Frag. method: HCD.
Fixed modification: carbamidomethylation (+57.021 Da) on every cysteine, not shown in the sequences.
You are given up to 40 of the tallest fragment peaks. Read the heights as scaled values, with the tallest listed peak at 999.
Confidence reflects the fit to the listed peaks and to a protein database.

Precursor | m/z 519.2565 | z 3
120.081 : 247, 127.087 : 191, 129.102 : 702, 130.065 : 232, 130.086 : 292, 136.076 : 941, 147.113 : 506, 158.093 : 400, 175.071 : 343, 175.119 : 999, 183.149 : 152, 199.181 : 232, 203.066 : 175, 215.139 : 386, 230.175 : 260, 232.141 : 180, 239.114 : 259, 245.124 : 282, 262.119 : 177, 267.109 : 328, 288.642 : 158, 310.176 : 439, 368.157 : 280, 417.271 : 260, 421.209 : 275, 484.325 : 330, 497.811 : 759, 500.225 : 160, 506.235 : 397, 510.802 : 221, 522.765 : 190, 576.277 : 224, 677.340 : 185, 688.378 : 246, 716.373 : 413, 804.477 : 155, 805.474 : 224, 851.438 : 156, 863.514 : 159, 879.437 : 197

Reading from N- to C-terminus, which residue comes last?
Lysine, K.

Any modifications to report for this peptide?
No, nothing to report.

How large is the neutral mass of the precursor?
The calculation (m/z − 1.00728) × 3 returns 1554.748 Da.

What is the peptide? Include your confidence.
DSFRPLYTHEYK [almost certain, 99%]

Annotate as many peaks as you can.
147.113 → y1
310.176 → y2
576.277 → y4
288.642 → y4 2+
203.066 → b2
506.235 → b4
716.373 → b6
879.437 → b7
129.102 → y1-H2O
130.086 → y1-NH3
421.209 → y3-H2O
175.071 → a2
688.378 → a6
851.438 → a7
368.157 → THE internal
120.081 → imm F
136.076 → imm Y

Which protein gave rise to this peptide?
Translocation protein SEC62 (SEC62, Q99442), residues 276 to 287.

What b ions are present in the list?
b2, b4, b6 and b7.

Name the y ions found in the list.
y1, y2 and y4.

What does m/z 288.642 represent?
The peak at m/z 288.642 is the ion y4 2+, which here means the last 4 residues (HEYK), charge 2+.